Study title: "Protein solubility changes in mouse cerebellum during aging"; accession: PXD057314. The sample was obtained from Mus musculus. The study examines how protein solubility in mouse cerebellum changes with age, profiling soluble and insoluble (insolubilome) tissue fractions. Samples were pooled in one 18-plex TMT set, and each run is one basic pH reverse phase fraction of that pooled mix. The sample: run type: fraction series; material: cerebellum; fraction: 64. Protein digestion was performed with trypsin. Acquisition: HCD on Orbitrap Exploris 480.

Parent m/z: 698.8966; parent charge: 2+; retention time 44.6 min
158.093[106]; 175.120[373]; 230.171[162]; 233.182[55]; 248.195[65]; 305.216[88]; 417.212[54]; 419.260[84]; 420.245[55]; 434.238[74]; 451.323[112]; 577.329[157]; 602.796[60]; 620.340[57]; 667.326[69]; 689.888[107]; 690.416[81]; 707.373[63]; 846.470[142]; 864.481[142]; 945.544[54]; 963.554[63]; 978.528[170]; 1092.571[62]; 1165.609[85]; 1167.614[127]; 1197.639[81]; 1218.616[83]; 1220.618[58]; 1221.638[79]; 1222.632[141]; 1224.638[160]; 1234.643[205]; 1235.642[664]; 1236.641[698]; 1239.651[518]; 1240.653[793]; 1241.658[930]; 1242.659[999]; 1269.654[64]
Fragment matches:
175.120,y1
434.238,y4
620.340,y6
707.373,y7
978.528,y10
419.260,b1
577.329,b3
690.416,b4
864.481,b6
963.554,b7
158.093,y1-17
417.212,y4-17
846.470,b6-18
945.544,b7-18
689.888,parent-18^2
305.216,whole tag
Candidate: (+304.21)-NGTLSSVTSAR [near certain]
Mods: a TMTpro tag on the N-terminus
Formula: C51[13C]7H102N16[15N]2O21
Calculated monoisotopic mass: 1395.7642 Da
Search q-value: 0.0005
Protein: Endothelial cell-selective adhesion molecule (Esam, Q925F2)
Position in protein: 310-320
Neutral mass: 1395.779 Da
Residues whose order the peaks leave open: G2-T3, T8-A10